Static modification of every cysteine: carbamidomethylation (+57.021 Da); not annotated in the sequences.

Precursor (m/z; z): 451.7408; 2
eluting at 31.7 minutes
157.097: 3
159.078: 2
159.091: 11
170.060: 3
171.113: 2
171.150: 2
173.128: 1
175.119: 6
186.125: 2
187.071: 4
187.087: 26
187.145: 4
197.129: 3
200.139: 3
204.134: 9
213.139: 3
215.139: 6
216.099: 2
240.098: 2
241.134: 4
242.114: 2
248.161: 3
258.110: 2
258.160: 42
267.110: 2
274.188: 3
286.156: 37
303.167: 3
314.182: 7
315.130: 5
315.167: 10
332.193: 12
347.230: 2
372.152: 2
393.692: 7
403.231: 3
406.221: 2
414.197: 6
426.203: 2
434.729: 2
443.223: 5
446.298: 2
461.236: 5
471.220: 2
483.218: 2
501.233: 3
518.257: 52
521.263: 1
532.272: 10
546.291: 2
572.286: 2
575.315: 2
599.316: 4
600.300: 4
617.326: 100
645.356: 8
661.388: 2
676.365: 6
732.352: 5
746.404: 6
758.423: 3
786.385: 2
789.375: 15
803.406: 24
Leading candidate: VWVGEQGK
Match probability: 0.99
Mods: none
Formula: C41H63N11O12
Calculated monoisotopic mass: 901.4658 Da
Precursor error: +1.4 ppm
Bonds covered: 6 of 7
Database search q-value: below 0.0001
Observed mass: 901.467 Da
Order taken from the database: G7-K8
Ions assigned: 204.134 (y2+ +GK); 332.193 (y3+ +Q); 461.236 (y4+ +E); 518.257 (y5+ +G); 617.326 (y6+ +V); 803.406 (y7+ +W); 286.156 (b2+ +VW); 186.125 (y2-H2O+); 314.182 (y3-H2O+); 315.167 (y3-NH3+); 501.233 (y5-NH3+); 599.316 (y6-H2O+); 600.300 (y6-NH3+); 786.385 (y7-NH3+); 393.692 (y7-NH3++); 258.160 (a2+); 443.223 (precursor-NH3++); 157.097 (internal VG); 159.078 (internal GE-CO); 187.071 (internal GE); 240.098 (internal EQ-H2O); 258.110 (internal EQ); 315.130 (internal GEQ); 372.152 (internal GEQG); 414.197 (internal VGEQ); 159.091 (immonium W)

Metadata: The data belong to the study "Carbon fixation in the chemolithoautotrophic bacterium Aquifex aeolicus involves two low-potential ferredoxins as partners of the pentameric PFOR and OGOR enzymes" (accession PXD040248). The sample analysed here came from Aquifex aeolicus. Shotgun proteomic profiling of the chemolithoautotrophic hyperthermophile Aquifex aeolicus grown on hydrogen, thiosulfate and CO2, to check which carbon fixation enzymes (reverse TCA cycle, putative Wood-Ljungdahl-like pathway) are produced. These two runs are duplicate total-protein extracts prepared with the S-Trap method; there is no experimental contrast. Sample details: strain: VF5; material: cells; medium: SME mineral medium with thiosulfate under H2/CO2; time: late exponential phase; extract: total protein extract (5% SDS), S-Trap digestion. Proteins were digested with trypsin. Mass spectrometer: Q Exactive. Fragmentation method: HCD.